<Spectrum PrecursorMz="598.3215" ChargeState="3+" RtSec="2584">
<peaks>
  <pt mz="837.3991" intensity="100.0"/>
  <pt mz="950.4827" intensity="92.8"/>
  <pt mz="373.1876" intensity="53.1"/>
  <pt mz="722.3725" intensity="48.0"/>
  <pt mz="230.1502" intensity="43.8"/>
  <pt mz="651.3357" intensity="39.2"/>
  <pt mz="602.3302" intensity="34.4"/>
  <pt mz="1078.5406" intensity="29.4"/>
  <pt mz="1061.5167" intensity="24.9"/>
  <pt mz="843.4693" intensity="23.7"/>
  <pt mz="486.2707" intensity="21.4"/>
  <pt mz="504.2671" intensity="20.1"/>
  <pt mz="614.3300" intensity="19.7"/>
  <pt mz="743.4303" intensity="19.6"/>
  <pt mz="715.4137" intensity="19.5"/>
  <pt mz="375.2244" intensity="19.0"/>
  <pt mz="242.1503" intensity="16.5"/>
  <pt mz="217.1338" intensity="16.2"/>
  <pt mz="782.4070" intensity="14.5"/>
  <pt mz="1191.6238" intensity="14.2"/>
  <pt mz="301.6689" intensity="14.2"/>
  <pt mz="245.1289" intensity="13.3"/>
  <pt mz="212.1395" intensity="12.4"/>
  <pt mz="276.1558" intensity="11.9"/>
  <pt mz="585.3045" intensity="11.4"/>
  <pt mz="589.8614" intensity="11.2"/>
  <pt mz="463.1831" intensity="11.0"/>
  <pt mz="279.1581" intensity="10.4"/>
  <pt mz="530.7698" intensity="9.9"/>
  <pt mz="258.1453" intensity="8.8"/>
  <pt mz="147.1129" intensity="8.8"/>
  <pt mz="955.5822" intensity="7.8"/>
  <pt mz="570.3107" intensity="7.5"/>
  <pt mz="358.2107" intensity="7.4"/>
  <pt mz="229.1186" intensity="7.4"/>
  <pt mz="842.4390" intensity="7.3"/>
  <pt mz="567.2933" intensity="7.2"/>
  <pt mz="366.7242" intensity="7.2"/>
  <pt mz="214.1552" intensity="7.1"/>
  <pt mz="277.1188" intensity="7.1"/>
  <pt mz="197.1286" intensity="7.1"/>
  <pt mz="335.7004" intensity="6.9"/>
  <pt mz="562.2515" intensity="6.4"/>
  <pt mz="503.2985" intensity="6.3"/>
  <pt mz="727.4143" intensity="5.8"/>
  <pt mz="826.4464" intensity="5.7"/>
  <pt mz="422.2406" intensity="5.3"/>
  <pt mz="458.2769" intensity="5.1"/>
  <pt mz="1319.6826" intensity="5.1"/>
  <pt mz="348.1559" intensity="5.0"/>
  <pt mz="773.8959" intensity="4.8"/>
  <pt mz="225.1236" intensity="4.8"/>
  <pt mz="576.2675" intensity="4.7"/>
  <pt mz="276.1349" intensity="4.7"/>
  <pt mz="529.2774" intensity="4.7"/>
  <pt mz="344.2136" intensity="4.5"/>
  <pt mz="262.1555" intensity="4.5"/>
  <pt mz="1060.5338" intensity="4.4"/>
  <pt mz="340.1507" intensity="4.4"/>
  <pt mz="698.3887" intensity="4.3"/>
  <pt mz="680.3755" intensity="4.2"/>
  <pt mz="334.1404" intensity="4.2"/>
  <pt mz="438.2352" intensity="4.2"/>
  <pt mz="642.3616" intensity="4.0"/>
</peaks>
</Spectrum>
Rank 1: TKPFQLQLDAFEVEK (99%)
Elemental formula: C83H129N19O25 | Calculated monoisotopic mass: 1791.9407 Da | Error: +1.1 ppm | Matched intensity: 85% | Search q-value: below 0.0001 | Protein: Hyaluronan mediated motility receptor (HMMR, O75330) | Location: 590-604
Peak identities: {"147.11": "y1", "212.14": "b2-H2O", "214.16": "internal QL-CO", "217.13": "internal PF-CO", "229.12": "internal LD", "230.15": "b2", "242.15": "internal QL", "245.13": "internal PF", "258.15": "y2-H2O", "276.13": "internal FQ", "276.16": "y2", "277.12": "internal FE", "301.67": "b5++", "334.14": "internal DAF", "348.16": "internal AFE", "358.21": "b6++", "373.19": "internal PFQ", "375.22": "y3", "422.24": "b7++", "463.18": "internal DAFE", "486.27": "internal PFQL", "504.27": "y4", "530.77": "y9-H2O++", "585.30": "b5-NH3", "602.33": "b5", "614.33": "internal PFQLQ", "651.34": "y5", "698.39": "b6-NH3", "715.41": "b6", "722.37": "y6", "727.41": "internal PFQLQL", "773.90": "y13-NH3++", "782.41": "y13++", "826.45": "b7-NH3", "837.40": "y7", "843.47": "b7", "950.48": "y8", "1060.53": "y9-H2O", "1061.52": "y9-NH3", "1078.54": "y9", "1191.62": "y10", "1319.68": "y11"}

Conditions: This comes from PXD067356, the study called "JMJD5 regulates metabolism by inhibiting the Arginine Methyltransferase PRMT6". The study covers Homo sapiens and Mus musculus. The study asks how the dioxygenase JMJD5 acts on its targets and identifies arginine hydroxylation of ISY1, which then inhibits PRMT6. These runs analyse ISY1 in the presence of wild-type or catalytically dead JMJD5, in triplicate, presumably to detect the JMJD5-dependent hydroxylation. Digest: trypsin. Run on Orbitrap Fusion Lumos, fragmented with HCD.